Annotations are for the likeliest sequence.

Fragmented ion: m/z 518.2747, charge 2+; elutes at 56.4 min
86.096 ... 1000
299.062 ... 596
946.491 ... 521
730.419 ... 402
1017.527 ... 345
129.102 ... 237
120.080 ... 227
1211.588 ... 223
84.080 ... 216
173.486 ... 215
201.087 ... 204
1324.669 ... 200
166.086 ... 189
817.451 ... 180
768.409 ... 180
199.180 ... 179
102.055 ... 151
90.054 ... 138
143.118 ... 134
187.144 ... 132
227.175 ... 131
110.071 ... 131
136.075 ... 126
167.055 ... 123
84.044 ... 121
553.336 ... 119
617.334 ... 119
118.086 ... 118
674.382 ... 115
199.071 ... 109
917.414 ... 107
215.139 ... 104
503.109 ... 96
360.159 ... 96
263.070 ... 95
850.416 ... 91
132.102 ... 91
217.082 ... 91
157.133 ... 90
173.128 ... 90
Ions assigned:
mz,ion
84.044,Imm-E-H2O
84.080,Imm-K-NH3
86.096,Imm-L/I
90.054,y1
102.055,Imm-E
201.087,y2-H2O
553.336,b5-CH4SO
617.334,b5
730.419,b6
817.451,b7
946.491,b8
Peptide call: KLIDM[Oxidation]LSEA (confident)
Mods: oxidation on M5; Calculated monoisotopic mass: 1034.5318 Da; Intensity explained: 40%; Bond coverage: 4 of 8; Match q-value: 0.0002; Source protein: Hydroxymethylglutaryl-CoA lyase, mitochondrial (HMGCL, P35914); Taxon: Homo sapiens; Order not fixed by the main ion series: K1-M5

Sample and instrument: The sample under study is from Homo sapiens. Conditions of this sample: run type: fraction series; strain: SK-N-MC expressing HLA-A*02:01; material: cells; health: Ewing sarcoma; treatment: untreated; extract: HLA class I peptides (bb7.2 immunoprecipitation); fraction: 4. Measurement was carried out with no protease digestion. Data were collected on Orbitrap Fusion.